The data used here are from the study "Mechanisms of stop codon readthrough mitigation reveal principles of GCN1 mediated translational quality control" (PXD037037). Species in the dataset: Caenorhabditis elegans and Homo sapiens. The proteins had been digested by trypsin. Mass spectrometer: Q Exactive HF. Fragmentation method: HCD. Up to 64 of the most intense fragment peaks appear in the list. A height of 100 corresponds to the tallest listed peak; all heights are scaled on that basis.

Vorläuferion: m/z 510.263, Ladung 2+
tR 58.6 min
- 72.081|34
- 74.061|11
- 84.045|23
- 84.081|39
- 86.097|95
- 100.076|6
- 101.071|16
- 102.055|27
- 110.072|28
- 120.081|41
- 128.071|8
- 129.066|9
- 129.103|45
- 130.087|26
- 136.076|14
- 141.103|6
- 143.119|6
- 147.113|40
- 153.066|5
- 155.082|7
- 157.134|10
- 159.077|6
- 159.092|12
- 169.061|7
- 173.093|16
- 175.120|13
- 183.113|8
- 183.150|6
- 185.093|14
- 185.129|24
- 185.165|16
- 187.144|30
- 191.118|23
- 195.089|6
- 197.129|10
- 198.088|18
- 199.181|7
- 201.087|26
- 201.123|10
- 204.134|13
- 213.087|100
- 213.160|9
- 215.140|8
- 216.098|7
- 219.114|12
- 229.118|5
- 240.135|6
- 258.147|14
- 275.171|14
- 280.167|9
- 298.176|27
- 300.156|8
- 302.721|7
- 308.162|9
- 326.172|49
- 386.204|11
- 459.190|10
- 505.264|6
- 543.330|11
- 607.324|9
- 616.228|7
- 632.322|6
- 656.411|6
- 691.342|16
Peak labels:
74.061	imm T
84.045	imm E-H2O
84.081	imm K-NH3
86.097	imm L/I
102.055	imm E
129.103	y1-H2O
130.087	y1-NH3
147.113	y1
159.092	imm W
198.088	b3-H2O
204.134	y2
216.098	b3
258.147	y3-NH3
275.171	y3
386.204	y4-H2O
505.264	y5
691.342	y6
Ranking:
- GSAIWTEAGK - 0.99
Mods: none; Formula: C45H70N12O15; Monoisotopic mass: 1018.5084 Da; Share of listed intensity explained: 37%; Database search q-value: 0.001; Organism: Caenorhabditis elegans